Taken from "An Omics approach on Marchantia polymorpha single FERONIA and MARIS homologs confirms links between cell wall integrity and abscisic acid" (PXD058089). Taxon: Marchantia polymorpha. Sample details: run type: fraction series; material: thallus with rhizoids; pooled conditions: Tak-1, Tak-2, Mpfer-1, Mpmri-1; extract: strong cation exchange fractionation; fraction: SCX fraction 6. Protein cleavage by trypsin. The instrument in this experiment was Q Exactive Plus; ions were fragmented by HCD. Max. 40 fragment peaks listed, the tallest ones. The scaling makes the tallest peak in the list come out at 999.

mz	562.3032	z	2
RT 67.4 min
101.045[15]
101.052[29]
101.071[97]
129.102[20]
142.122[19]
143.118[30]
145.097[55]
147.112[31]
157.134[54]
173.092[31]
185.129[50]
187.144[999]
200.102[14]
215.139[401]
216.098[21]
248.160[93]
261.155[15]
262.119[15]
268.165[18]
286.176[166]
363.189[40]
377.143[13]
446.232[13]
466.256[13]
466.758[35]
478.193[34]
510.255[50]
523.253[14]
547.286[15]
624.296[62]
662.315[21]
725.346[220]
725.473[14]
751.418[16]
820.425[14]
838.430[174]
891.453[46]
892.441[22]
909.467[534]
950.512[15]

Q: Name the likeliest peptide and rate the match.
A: TLALTNFDTK
Posterior probability: 99%

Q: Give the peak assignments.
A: 187.144 a2 | 909.467 y8 | 215.139 b2 | 725.346 y6 | 838.430 y7 | 286.176 b3 | 248.160 y2 | 624.296 y5 | 157.134 internal LA-CO | 185.129 internal LA | 510.255 y4 | 891.453 y8-H2O | 363.189 y3 | 478.193 internal TNFD | 147.112 y1 | 892.441 y8-NH3 | 216.098 internal TN | 129.102 y1-H2O | 268.165 b3-H2O | 262.119 internal NF | 820.425 y7-H2O | 446.232 y8-H2O 2+ | 377.143 internal NFD

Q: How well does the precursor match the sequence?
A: The computed m/z is 562.3033; the error is therefore -0.2 ppm.

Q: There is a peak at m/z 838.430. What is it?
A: Ion: y7. m/z: 838.430. Corresponds to the last 7 residues (LTNFDTK), charge 1+.

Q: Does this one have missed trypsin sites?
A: None present.